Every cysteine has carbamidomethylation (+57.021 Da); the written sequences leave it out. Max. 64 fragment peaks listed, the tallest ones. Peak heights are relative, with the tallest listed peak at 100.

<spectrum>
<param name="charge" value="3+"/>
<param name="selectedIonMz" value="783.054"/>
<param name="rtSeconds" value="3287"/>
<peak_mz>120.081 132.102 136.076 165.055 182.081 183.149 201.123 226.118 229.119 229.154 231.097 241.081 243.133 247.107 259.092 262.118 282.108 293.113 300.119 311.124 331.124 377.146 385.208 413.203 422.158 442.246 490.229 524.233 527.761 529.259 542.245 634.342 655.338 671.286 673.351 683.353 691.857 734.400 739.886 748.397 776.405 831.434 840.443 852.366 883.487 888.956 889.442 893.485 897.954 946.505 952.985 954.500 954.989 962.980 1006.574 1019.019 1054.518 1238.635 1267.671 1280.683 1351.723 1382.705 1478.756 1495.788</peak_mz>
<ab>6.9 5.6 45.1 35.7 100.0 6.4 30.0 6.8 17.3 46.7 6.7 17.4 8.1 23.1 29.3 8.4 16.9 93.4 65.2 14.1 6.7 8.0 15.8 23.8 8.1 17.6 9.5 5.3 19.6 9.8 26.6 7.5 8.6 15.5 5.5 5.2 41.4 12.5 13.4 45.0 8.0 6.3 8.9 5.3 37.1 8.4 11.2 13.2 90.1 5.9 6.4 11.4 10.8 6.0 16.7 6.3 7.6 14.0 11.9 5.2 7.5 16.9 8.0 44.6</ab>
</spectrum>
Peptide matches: {"DISNVKHVINFDLPSDIEEY": "99%"}
PTMs: none
Calculated mass: 2346.1380 Da
From protein: ATP-dependent RNA helicase DDX3X (DDX3X, O00571)
Location: 506-525
Protein's organism: Homo sapiens
Peaks accounted for: 182.081 (y1+), 293.113 (y2-H2O+), 897.954 (b16++), 300.119 (internal PSD), 136.076 (imm(Y)), 748.397 (b13++), 1495.788 (b13+), 691.857 (b12++), 201.123 (a2+), 259.092 (internal EE), 542.245 (internal PSDIE), 413.203 (internal DLPS), 241.081 (internal EE-H2O), 229.119 (b2+), 282.108 (internal PSD-H2O), 1382.705 (b12+), 1006.574 (b9+), 671.286 (internal PSDIEE), 311.124 (y2+), 739.886 (b13-NH3++), 893.485 (b8+), 1267.671 (b11+), 954.500 (b17++), 889.442 (b16-NH3++), 529.259 (b5+), 490.229 (internal INFD), 840.443 (b15++), 888.956 (b16-H2O++), 262.118 (internal NF), 243.133 (internal IE), 422.158 (y3-H2O+), 377.146 (internal NFD), 776.405 (b7-H2O+), 1478.756 (b13-NH3+), 634.342 (b11++), 120.081 (imm(F)), 231.097 (internal EE-CO), 831.434 (b15-H2O++), 1019.019 (b18++), 852.366 (y7+)
Further peaks fit a co-eluting peptide: IAPELRLQSDDILPLGKDSGPL/3 at m/z 783.10, with 132.102 (y1+), 229.154 (y2+), 673.351 (y7+), 883.487 (y9+), 1238.635 (b11+), 1351.723 (b12+)

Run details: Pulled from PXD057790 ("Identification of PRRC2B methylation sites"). Sample source (organism): Homo sapiens. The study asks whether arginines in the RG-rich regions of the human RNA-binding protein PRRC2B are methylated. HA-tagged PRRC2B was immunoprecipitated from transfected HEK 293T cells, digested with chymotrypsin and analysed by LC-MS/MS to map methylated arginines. Conditions of this sample: strain: HEK 293T; extract: chymotrypsin digest. Protease used: chymotrypsin. The instrument in this experiment was Q Exactive; ions were fragmented by HCD.